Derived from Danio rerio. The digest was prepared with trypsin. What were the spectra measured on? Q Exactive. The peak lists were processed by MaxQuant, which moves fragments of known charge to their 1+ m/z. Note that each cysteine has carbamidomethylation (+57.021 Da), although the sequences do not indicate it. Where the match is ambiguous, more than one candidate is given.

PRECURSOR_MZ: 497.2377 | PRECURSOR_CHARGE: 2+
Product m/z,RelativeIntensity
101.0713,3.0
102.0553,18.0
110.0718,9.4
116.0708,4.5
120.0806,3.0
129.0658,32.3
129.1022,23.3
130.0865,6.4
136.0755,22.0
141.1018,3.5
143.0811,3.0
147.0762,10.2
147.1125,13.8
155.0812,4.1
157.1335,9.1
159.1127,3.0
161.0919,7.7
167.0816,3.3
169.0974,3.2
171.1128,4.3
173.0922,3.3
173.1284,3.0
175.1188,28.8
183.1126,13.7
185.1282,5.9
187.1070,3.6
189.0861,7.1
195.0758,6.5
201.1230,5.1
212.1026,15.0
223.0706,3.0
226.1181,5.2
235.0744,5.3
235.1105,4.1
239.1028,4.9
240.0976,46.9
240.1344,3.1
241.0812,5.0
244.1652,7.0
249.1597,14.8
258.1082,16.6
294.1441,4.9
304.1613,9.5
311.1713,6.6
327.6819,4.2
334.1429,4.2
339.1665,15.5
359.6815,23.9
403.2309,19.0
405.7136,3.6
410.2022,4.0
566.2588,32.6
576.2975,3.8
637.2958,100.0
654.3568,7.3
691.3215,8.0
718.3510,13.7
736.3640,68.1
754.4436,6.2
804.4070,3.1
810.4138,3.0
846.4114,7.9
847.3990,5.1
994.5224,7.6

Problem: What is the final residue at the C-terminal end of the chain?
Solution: Arginine, R.

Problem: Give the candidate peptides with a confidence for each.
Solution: EQVAM(+31.99)VER
Estimated probability: 0.90
Could also be: none

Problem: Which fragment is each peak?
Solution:
- y5, 637.2958
- y6, 736.3640
- b2-H2O, 240.0976
- y4, 566.2588
- y1, 175.1188
- y6-H2O(2+), 359.6815
- y3, 403.2309
- a1, 102.0553
- b2, 258.1082
- b3-H2O, 339.1665
- y6-H2O, 718.3510
- y2, 304.1613
- y7-H2O, 846.4114
- internal AM(+31.99), 235.0744
- y7-NH3, 847.3990
- b2-NH3, 241.0812
- internal VA, 171.1128
- internal VAM(+31.99), 334.1429
- b4-H2O, 410.2022
- imm(Q), 101.0713

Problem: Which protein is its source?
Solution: Myosin heavy chain, fast skeletal muscle (zgc:66156, A0AB32TF38), residues 1672 to 1679 (not unique: other genes encoding it, 10).

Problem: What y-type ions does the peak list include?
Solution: y1, y2, y3, y4, y5 and y6.

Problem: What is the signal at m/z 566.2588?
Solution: That peak, m/z 566.2588, is y4: the last 4 residues (MVER), charge 1+.

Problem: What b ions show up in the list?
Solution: b2.